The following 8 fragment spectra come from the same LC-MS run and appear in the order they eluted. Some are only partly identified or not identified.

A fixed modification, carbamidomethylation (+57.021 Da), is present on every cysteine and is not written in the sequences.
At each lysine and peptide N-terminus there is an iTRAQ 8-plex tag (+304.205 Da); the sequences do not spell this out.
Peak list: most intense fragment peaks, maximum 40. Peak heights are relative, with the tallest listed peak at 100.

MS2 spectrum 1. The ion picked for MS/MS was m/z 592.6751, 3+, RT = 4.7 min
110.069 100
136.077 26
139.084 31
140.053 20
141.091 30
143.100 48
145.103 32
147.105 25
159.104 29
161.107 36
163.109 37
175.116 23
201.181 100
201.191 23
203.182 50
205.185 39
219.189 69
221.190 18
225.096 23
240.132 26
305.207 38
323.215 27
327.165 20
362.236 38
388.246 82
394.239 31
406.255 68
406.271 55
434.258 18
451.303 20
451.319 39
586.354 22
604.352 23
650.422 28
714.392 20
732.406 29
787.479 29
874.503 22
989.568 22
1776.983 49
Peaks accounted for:
m/z 451.32: y1 +K
m/z 650.42: y3 +AQ
m/z 787.48: y4 +H
m/z 394.24: y4^2
m/z 874.50: y5 +S
m/z 406.26: b1 +T
m/z 604.35: b3 +PT
m/z 732.41: b4 +Q
m/z 989.57: b7 +VAS
m/z 586.35: b3-H2O
m/z 327.17: internal-PTQ
m/z 110.07: H immonium
Best candidate: TPTQVASHAQK (confident, 99%)
Share of listed intensity explained: 30%
Precursor neutral mass: 1775.003 Da

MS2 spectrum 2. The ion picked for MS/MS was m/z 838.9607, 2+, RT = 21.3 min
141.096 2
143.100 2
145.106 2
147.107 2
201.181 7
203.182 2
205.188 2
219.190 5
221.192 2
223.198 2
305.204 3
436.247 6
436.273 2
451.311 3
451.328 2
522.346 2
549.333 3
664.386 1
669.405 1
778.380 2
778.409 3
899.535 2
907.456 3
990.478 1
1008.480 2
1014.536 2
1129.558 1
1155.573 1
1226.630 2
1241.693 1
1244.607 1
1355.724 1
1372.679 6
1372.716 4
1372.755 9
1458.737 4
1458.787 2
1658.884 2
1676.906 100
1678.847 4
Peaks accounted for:
m/z 451.31: y1 +K
m/z 522.35: y2 +A
m/z 1014.54: y6
m/z 436.25: b1 +M
m/z 549.33: b2 +L
m/z 778.41: b4 +ND
m/z 907.46: b5 +E
m/z 1008.48: b6 +T
m/z 1155.57: b7 +F
m/z 990.48: b6-H2O
m/z 1676.91: precursor
Best candidate: MLNDETFAK (probable, 90%)
Share of listed intensity explained: 62%
Precursor neutral mass: 1675.907 Da

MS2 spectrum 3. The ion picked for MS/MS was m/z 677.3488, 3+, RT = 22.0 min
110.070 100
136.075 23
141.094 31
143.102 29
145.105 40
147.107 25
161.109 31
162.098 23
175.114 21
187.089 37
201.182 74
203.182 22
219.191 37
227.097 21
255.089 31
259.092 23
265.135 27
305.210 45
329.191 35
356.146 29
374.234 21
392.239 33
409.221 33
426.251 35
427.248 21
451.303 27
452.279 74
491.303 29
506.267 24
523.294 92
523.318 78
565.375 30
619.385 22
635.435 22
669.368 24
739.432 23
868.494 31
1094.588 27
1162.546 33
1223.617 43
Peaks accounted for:
m/z 329.19: y3 +PGR
m/z 426.25: y4 +P
m/z 523.29: y5 +P
m/z 1162.55: y10
m/z 452.28: b1 +F
m/z 565.38: b2 +I
m/z 739.43: b4 +SS
m/z 1094.59: b7 +EPE
m/z 1223.62: b8 +E
m/z 409.22: y4-NH3
m/z 506.27: y5-NH3
m/z 356.15: internal-EPE
m/z 110.07: H immonium
Best candidate: FISSEPEEFHPPPGR (confident, 99%)
Share of listed intensity explained: 40%
Precursor neutral mass: 2029.025 Da

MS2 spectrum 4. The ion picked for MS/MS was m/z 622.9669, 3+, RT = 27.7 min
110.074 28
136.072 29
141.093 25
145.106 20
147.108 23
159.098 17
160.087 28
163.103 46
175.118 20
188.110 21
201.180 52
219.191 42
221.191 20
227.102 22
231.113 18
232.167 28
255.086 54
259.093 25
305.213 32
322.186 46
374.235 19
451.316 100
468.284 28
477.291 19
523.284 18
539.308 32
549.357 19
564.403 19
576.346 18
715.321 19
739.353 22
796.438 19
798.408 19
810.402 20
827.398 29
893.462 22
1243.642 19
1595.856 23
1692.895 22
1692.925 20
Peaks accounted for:
m/z 175.12: y1 +R
m/z 322.19: y2 +F
m/z 827.40: y6
m/z 523.28: b2 +SM
m/z 739.35: b4 +TD
m/z 810.40: b5 +A
m/z 305.21: cleaved tag
Best candidate: SMTDATELNYDFR (probable, 90%)
Share of listed intensity explained: 17%
Precursor neutral mass: 1865.879 Da

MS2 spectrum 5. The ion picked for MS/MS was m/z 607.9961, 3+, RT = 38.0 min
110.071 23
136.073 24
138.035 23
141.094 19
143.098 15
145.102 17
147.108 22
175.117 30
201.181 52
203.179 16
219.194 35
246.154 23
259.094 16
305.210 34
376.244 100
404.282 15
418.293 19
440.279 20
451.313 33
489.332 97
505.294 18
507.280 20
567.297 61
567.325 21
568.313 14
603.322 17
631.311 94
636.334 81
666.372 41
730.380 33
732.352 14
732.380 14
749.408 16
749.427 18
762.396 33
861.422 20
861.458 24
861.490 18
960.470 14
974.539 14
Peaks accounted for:
m/z 175.12: y1 +R
m/z 603.32: y5
m/z 732.35: y6 +E
m/z 861.42: y7 +E
m/z 960.47: y8 +V
m/z 376.24: b1 +A
m/z 507.28: b2 +M
m/z 636.33: b3 +E
m/z 749.41: b4 +I
m/z 305.21: cleaved tag
Best candidate: AMEILVEESNVQR (confident, 99%)
Share of listed intensity explained: 28%
Precursor neutral mass: 1820.966 Da

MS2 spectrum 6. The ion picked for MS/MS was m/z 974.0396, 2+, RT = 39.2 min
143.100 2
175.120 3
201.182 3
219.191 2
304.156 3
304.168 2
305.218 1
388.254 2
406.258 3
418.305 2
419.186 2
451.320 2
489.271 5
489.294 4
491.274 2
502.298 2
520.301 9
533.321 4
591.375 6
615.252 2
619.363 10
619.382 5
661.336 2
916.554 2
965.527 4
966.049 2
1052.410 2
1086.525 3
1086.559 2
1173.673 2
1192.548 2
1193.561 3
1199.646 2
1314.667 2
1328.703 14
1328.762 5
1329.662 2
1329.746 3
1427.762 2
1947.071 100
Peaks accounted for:
m/z 175.12: y1 +R
m/z 489.27: y4 +VTN
m/z 661.34: y6 +GD
m/z 1328.70: y12
m/z 1427.76: y13 +V
m/z 406.26: b1 +T
m/z 520.30: b2 +N
m/z 619.36: b3 +V
m/z 916.55: b6 +PSI
m/z 1173.67: b8 +WA
m/z 502.30: b2-H2O
m/z 591.38: a3
m/z 965.53: precursor-NH3^2
m/z 1947.07: precursor
Best candidate: TNVPSIWAIGDVTNR (confident, 99%)
Share of listed intensity explained: 71%
Precursor neutral mass: 1946.065 Da

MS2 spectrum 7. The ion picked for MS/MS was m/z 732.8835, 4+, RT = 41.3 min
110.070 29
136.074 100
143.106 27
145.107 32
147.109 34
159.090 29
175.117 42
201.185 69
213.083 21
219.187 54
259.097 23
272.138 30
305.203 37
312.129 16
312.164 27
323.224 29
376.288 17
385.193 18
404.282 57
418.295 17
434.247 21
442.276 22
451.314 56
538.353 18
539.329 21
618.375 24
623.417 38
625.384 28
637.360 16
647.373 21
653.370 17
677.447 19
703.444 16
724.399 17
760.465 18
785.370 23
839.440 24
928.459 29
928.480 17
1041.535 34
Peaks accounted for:
m/z 451.31: y1 +K
m/z 404.28: b1 +V
m/z 760.47: b5
m/z 376.29: a1
Best candidate: VLGEGDADASDSMNDILAQVATK (possible, 60%); or HPCPFLHSELPTPNVNGTSSK at M+1 (unlikely, 5%); or something unlisted (unlikely, 35%)
More than one sequence is compatible with the scan.
Precursor neutral mass: 2927.505 Da

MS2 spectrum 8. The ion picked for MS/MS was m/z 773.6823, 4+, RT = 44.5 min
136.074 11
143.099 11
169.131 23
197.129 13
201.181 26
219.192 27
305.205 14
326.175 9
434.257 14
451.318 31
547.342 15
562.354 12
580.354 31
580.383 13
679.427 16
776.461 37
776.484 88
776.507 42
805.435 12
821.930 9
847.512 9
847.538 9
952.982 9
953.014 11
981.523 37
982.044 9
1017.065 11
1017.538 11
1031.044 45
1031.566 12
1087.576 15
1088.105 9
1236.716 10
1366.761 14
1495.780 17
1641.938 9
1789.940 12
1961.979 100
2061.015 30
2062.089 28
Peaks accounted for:
m/z 451.32: y1 +K
m/z 580.35: y2 +E
m/z 679.43: y3 +V
m/z 776.48: y4 +P
m/z 847.51: y5 +A
m/z 434.26: b1 +E
m/z 547.34: b2 +L
m/z 805.44: b4 +EE
m/z 1366.76: b6 +KE
m/z 821.93: b8^2 +EF
m/z 1789.94: b9 +F
m/z 952.98: b10^2 +D
m/z 1961.98: b11 +G
m/z 1031.04: b12^2 +V
m/z 1087.58: b13^2 +I
m/z 562.35: y2-H2O
m/z 169.13: internal-PV-CO
m/z 197.13: internal-PV
Best candidate: ELEEKEEFFDGVIAAPVEK (confident, 99%)
Share of listed intensity explained: 54%
Precursor neutral mass: 3090.700 Da

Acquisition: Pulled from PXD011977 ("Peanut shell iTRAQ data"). Derived from Arachis hypogaea. The sample: run type: fraction series; material: shell; extract: high-pH reversed-phase peptide fraction; itraq channels: mixed treatment conditions. The proteins underwent trypsin digestion. Which instrument? TripleTOF 5600.